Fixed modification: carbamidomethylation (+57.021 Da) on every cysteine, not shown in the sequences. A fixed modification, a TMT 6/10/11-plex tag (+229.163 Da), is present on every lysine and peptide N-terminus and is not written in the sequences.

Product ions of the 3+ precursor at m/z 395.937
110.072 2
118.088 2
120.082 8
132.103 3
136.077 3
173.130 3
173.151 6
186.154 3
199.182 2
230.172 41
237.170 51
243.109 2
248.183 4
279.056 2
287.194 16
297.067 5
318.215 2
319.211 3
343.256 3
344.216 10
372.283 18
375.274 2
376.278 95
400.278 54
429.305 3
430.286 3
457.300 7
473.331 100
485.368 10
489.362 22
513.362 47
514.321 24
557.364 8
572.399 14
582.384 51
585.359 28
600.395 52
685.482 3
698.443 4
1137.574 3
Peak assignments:
y1: 376.278
y2: 473.331
y2(2+): 237.170
b1: 287.194
b2: 400.278
b3: 513.362
b4: 600.395
b4-18: 582.384
a2: 372.283
a3: 485.368
a4: 572.399
cleaved tag: 230.172
Candidate peptides:
1. GLLSLPK (high, 98%)
Formula: C50[13C]8H102N10[15N]2O13; Monoisotopic mass: 1184.7898 Da; Share of listed intensity explained: 76%; Backbone bonds with an ion: 6 of 6; Protein match: Electron transfer flavoprotein-ubiquinone oxidoreductase (fixC, Q0KC07); Precursor neutral mass: 1184.789 Da

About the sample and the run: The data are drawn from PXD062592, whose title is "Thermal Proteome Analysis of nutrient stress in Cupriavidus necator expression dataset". Sample organism: Cupriavidus necator H16. The digestion used trypsin. The mass spectrometer was Q Exactive. The software merged each recognised isotope cluster into one peak at charge 1.